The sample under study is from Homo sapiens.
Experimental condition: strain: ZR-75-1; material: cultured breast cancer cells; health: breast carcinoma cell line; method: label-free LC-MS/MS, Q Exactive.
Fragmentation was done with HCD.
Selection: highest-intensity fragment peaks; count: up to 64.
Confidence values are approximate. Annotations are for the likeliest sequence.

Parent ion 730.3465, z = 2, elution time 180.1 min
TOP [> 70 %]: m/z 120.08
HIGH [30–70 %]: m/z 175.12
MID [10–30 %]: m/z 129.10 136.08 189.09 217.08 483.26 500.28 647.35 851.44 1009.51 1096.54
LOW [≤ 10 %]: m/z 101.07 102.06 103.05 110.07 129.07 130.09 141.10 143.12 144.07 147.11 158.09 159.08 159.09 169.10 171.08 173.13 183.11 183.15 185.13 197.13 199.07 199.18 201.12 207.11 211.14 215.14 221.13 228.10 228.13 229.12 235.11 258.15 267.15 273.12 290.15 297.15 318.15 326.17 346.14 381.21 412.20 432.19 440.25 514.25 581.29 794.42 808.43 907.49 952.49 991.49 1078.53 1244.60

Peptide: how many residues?
Residue count: 13.

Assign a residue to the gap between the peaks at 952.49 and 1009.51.
Spacing 57.02 -> glycine (G), residue mass 57.02.

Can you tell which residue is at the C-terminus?
R (arginine).

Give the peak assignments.
175.12	y1
290.15	y2
500.28	y4
647.35	y5
794.42	y6
851.44	y7
952.49	y8
1009.51	y9
1096.54	y10
217.08	b2
158.09	y1-NH3
273.12	y2-NH3
483.26	y4-NH3
1078.53	y10-H2O
199.07	b2-H2O
346.14	b3-H2O
189.09	a2
159.08	int GT
183.15	int PL-CO
201.12	int LD-CO
207.11	int FS-CO
211.14	int PL
229.12	int LD
235.11	int FS
326.17	int PLD
120.08	F immonium

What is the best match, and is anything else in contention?
DTFSGTGFFPLDR, very high

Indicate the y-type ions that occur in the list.
y1, y2, y4, y5, y6, y7, y8, y9 and y10.

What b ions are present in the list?
b2.

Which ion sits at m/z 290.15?
m/z 290.15 is due to y2, that is, the last 2 residues (DR), charge 1+.